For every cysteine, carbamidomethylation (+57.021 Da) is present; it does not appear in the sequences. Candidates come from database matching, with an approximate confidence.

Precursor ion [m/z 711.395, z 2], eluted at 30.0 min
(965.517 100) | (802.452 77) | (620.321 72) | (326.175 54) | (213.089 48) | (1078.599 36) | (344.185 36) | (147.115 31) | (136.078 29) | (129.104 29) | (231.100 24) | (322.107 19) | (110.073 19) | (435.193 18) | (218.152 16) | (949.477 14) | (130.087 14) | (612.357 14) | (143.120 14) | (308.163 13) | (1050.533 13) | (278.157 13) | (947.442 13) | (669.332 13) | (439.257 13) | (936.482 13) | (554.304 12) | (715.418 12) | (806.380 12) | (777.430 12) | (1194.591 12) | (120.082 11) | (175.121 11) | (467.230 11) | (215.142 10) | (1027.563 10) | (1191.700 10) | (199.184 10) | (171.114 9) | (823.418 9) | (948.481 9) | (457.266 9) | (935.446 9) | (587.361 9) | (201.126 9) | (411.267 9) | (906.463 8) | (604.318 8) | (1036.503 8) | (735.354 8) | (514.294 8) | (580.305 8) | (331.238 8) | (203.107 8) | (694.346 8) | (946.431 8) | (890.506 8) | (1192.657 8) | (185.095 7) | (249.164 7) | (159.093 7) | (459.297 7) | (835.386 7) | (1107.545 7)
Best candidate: ETLLYSQQQLAK (confidence 99%)
Formula: C63H104N16O21
Protein match: Sorting nexin-1 (SNX1, Q13596)
Protein positions: 498-509
Precursor neutral mass: 1420.775 Da
Order taken from the database: E1-T2
Identified fragments:
(965.517 100) = y8 | (802.452 77) = y7 | (620.321 72) = ? | (326.175 54) = b3-H2O | (213.089 48) = b2-H2O | (1078.599 36) = y9 | (344.185 36) = b3 | (147.115 31) = y1 | (136.078 29) = imm Y | (129.104 29) = y1-H2O | (231.100 24) = b2 | (322.107 19) = ? | (110.073 19) = ? | (435.193 18) = ? | (218.152 16) = y2 | (949.477 14) = ? | (130.087 14) = y1-NH3 | (612.357 14) = ? | (143.120 14) = ? | (308.163 13) = ? | (1050.533 13) = ? | (278.157 13) = ? | (947.442 13) = ? | (669.332 13) = ? | (439.257 13) = b4-H2O | (936.482 13) = ? | (554.304 12) = ? | (715.418 12) = y6 | (806.380 12) = ? | (777.430 12) = ? | (1194.591 12) = ? | (120.082 11) = ? | (175.121 11) = ? | (467.230 11) = ? | (215.142 10) = TL internal | (1027.563 10) = ? | (1191.700 10) = y10 | (199.184 10) = ? | (171.114 9) = ? | (823.418 9) = ? | (948.481 9) = y8-NH3 | (457.266 9) = b4 | (935.446 9) = ? | (587.361 9) = y5 | (201.126 9) = y2-NH3 | (411.267 9) = ? | (906.463 8) = ? | (604.318 8) = ? | (1036.503 8) = ? | (735.354 8) = ? | (514.294 8) = ? | (580.305 8) = ? | (331.238 8) = y3 | (203.107 8) = a2 | (694.346 8) = ? | (946.431 8) = ? | (890.506 8) = ? | (1192.657 8) = ? | (185.095 7) = ? | (249.164 7) = ? | (159.093 7) = ? | (459.297 7) = y4 | (835.386 7) = ? | (1107.545 7) = ?

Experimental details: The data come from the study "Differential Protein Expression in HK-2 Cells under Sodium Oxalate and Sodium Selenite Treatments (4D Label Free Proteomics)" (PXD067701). The sample was taken from Homo sapiens. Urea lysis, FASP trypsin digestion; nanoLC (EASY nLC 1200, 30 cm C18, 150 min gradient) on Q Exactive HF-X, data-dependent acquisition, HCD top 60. Experimental condition: strain: HK-2; material: cells. Enzyme: trypsin. Precursor fragmentation: HCD.